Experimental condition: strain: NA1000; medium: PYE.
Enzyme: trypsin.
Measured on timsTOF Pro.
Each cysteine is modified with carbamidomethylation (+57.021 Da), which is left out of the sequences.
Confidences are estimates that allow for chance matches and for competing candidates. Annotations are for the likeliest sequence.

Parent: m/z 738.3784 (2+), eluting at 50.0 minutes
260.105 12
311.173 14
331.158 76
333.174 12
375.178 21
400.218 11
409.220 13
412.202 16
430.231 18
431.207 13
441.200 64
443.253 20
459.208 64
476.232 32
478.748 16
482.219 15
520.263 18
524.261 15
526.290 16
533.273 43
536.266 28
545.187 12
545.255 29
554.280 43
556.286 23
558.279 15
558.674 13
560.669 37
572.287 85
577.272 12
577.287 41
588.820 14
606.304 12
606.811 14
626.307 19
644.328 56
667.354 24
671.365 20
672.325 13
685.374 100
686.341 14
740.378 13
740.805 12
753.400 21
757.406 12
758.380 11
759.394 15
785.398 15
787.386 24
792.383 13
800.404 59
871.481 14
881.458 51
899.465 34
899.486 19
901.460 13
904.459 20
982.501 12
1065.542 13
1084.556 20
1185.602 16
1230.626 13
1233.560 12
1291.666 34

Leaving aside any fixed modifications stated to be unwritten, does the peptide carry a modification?
No.

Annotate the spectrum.
476.232 -> y4 | 577.287 -> y5 +T | 904.459 -> y8 +LDV | 459.208 -> b4 | 572.287 -> b5 +L | 685.374 -> b6 +L | 800.404 -> b7 +D | 899.465 -> b8 +V | 441.200 -> b4-H2O | 554.280 -> b5-H2O | 667.354 -> b6-H2O | 881.458 -> b8-H2O | 982.501 -> b9-H2O | 331.158 -> internal TTQ | 430.231 -> internal VTTQ

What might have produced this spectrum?
EIDTLLDVTTQVE - very high